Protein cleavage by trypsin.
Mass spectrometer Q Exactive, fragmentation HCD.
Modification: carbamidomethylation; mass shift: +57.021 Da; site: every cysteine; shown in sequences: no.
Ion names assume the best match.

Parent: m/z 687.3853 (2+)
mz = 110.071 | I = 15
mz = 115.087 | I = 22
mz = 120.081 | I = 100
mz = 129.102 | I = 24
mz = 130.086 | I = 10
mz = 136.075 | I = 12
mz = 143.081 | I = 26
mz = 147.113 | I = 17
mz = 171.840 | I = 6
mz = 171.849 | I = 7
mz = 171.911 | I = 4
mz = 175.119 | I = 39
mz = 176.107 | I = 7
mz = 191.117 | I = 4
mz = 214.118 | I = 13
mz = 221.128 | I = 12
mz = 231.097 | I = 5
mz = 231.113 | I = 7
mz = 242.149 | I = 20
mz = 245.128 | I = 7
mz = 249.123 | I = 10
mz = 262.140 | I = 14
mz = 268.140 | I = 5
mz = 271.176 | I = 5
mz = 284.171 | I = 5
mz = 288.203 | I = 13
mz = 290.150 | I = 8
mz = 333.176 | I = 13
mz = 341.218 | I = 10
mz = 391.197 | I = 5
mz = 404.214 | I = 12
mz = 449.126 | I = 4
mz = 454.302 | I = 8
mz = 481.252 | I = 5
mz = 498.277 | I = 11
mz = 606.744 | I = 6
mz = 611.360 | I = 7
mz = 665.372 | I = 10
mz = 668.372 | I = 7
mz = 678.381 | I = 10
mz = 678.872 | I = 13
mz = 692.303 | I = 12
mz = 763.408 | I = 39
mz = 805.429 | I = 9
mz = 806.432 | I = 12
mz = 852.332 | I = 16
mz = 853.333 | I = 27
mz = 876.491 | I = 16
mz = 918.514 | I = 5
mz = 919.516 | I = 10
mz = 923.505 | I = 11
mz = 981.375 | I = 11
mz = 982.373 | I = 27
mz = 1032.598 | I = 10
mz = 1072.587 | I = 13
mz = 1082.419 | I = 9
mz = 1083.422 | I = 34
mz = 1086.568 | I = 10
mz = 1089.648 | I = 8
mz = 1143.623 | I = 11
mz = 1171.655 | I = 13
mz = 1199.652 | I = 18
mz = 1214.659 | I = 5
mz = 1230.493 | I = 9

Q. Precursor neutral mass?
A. Subtract 1.00728 from the m/z and multiply the result by 2: 1372.756 Da.

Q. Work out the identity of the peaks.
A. 175.119 = y1 +R, 288.203 = y2 +L, 763.408 = y6, 876.491 = y7 +I, 1032.598 = y8 +R, 143.081 = b2 +AA, 214.118 = b3 +A, 498.277 = b6 +AGR, 611.360 = b7 +I, 923.505 = b10 +PTN, 1086.568 = b11 +Y, 1199.652 = b12 +L, 271.176 = y2-NH3, 1072.587 = y9-NH3, 1143.623 = y10-NH3, 1214.659 = y11-NH3, 481.252 = b6-NH3, 115.087 = a2, 1171.655 = a12, 678.381 = p-H2O++, 678.872 = p-NH3++, 391.197 = internal NYL, 136.075 = Y immonium

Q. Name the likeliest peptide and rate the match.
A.
1) AAAAGRIPTNYLR - secure, 99%

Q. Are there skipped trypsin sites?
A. 1 in total, after R6.

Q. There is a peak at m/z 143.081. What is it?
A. That's b2 at m/z 143.081, in other words the first 2 residues (AA), charge 1+.